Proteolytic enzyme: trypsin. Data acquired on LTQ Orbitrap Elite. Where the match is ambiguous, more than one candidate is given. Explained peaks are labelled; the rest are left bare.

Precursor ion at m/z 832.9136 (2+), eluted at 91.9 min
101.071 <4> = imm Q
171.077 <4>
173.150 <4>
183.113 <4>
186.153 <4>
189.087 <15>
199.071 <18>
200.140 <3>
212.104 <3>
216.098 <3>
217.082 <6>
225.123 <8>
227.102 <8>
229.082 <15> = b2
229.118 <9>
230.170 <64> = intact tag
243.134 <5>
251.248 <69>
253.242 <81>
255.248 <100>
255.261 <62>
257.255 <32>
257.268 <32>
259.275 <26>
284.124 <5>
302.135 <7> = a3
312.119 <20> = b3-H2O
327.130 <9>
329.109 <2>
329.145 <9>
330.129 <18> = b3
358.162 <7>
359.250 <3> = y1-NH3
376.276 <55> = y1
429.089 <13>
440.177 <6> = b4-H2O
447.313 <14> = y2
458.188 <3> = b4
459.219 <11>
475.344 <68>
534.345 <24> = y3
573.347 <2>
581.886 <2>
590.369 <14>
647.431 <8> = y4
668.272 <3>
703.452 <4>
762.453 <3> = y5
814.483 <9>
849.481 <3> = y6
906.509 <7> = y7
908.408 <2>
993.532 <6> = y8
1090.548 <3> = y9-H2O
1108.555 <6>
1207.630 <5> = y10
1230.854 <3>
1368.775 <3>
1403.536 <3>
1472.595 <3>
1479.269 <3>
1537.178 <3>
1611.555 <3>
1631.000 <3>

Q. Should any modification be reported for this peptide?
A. Yes, record acetylation on the N-terminus and a TMT 6/10/11-plex tag on K14.

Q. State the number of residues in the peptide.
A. Residues: 14.

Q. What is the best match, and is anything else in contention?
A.
1. (ac)-ADTQVDSGSDISAK(tmt): 0.99

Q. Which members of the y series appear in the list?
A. y1, y2, y3, y4, y5, y6, y7, y8 and y10.